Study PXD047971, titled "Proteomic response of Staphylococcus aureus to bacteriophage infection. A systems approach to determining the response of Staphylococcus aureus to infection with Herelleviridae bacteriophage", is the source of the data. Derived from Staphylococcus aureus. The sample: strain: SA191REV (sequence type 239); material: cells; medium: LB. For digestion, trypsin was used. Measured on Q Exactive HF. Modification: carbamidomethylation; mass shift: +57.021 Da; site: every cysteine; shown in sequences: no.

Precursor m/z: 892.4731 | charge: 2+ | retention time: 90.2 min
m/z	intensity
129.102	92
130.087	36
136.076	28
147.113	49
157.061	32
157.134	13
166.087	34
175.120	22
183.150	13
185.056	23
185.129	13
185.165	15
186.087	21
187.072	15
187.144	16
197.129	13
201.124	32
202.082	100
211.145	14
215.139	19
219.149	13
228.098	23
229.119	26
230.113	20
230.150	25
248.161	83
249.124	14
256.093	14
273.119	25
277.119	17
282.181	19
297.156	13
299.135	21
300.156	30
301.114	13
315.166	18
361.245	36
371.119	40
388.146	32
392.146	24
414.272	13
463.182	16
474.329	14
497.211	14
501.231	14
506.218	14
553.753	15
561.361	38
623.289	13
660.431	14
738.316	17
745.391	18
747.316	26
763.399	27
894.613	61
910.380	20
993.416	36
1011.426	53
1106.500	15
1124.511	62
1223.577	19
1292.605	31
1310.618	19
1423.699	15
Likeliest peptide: KGESTEDYTLVSLLTK, 99%
Mods: none
Formula: C78H130N18O29
Calculated mass: 1782.9251 Da
Precursor mass error: +3.7 ppm
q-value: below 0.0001
Measured neutral mass: 1782.932 Da
Marked peaks: y1-H2O = 129.10; y1-NH3 = 130.09; immonium Y = 136.08; y1 = 147.11; int GE = 187.07; int TL-CO = 187.14; int TL-H2O = 197.13; int SL = 201.12; int TL = 215.14; y2-H2O = 230.15; y2 = 248.16; b3-H2O = 297.16; b3 = 315.17; y3 = 361.25; y4 = 474.33; b9-H2O²⁺ = 497.21; b9²⁺ = 506.22; b10-H2O²⁺ = 553.75; y5 = 561.36; y6 = 660.43; b7 = 747.32; b8 = 910.38; b9-H2O = 993.42; b9 = 1011.43; b10-H2O = 1106.50; b10 = 1124.51; b11 = 1223.58; b12-H2O = 1292.61; b12 = 1310.62; b13 = 1423.70